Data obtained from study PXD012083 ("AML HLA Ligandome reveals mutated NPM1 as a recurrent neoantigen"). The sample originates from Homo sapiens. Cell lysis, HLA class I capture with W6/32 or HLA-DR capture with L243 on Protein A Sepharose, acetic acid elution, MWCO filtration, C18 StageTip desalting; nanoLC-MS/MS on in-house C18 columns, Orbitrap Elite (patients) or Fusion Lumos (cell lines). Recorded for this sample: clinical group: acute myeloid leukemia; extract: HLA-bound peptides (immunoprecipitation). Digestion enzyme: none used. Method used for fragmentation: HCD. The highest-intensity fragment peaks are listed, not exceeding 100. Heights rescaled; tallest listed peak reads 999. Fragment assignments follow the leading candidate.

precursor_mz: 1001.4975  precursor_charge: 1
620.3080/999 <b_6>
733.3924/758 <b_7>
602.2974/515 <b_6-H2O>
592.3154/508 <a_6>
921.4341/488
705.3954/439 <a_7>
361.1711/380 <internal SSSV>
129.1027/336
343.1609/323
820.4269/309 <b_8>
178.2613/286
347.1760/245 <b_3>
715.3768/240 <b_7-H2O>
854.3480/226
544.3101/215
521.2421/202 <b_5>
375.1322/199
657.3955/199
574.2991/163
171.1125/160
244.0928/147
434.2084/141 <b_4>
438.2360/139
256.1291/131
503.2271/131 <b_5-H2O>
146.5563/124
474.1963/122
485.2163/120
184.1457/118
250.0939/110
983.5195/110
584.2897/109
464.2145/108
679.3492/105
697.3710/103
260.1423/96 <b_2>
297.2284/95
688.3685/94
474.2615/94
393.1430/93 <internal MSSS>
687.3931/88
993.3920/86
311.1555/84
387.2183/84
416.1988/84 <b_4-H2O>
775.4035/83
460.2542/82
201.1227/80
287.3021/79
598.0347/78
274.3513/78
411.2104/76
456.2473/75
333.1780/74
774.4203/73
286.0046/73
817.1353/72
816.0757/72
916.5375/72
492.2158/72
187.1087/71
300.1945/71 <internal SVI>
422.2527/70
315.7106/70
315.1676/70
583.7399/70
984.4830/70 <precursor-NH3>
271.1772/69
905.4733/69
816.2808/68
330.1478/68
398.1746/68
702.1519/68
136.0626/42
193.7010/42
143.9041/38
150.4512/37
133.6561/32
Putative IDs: {"KMSSSVISY": "99%"}
PTMs: none; Formula: C43H72N10O15S; Monoisotopic mass: 1000.4899 Da; Backbone bonds with an ion: 7 of 8; From protein: Protein zwilch homolog (ZWILCH, Q9H900); Location: 355-363; Order not shown by the fragments: K1-M2